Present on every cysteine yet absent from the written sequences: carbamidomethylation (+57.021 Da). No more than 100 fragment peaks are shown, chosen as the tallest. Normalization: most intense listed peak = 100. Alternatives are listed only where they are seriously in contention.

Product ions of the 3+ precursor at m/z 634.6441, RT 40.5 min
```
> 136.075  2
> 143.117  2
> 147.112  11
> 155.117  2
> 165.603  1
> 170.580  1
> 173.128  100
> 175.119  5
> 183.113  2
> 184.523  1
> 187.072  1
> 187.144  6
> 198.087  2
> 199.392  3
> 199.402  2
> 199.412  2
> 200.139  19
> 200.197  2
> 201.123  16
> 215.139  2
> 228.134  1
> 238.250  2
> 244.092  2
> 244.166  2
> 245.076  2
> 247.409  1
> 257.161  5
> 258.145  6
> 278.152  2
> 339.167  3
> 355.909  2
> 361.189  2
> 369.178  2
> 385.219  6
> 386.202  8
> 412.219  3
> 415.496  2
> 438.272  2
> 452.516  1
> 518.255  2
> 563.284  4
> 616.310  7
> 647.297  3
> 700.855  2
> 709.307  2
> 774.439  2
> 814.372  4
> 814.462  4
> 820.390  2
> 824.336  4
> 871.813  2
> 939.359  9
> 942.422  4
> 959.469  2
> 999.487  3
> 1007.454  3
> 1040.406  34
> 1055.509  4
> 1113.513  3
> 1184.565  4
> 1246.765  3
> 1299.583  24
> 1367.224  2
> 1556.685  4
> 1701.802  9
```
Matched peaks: y1 +K 147.112; y4 +DQQ 518.255; y5 +E 647.297; y11^2 700.855; y14 +ADD 1701.802; b2 +SI 201.123; b14^2 814.372; y2-H2O 257.161; y2-NH3 258.145; y3-H2O 385.219; y3-NH3 386.202; b2-H2O 183.113; b4-H2O 369.178; a2 173.128; a3 244.166; internal AD 187.072; internal LN-CO 200.139; internal LN 228.134; internal DQ 244.092; internal DE 245.076
Peptide candidates:
#1 SIADDERLNQLEDQQK | strong
Formula: C77H128N24O32; Bond coverage: 6 of 15; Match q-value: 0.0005

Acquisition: Organism: Schistosoma mansoni. The sample: material: esophageal fragment of adult worm; time: adult, 45 days after mouse infection. Digested with trypsin. MS used: Q Exactive HF.